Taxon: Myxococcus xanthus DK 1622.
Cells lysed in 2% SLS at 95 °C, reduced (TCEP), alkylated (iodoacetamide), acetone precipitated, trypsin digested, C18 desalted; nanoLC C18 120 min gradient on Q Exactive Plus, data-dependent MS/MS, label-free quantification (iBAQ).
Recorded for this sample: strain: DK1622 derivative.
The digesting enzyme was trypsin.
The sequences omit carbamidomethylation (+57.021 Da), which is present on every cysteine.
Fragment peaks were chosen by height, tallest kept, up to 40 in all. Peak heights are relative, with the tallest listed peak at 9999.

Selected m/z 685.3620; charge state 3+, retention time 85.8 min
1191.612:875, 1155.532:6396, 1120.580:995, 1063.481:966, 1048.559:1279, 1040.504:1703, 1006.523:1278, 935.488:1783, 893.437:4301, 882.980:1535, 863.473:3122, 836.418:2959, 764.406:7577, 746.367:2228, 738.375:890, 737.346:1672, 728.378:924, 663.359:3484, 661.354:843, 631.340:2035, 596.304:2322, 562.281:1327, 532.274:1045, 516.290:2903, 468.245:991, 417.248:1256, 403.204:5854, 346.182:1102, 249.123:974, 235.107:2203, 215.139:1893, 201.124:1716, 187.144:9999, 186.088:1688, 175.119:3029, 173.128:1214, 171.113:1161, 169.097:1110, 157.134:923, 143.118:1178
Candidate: KNYTTEVVANAVTFLGGGGR
Assignment confidence: 0.99
Chemical formula: C90H144N26O29
Precursor mass error: +2.4 ppm
Share of listed intensity explained: 54%
Bonds covered: 12 of 19
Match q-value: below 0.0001
From protein: Single-stranded DNA-binding protein (ssb, Q1DDE2)
Location: 94-113
Protein's organism: Myxococcus xanthus
Residues the ladder does not order: K1-E6
Annotation:
764.406: y8
403.204: y5
663.359: y7
863.473: y9
175.119: y1
836.418: b7
516.290: y6
596.304: b11++
935.488: b8
201.124: VT internal
186.088: AN internal
737.346: b6
1048.559: y11
1006.523: b9
173.128: VT-CO internal
143.118: VA-CO internal
171.113: VA internal
346.182: y4
1120.580: b10
468.245: b8++
249.123: TF internal
1191.612: b11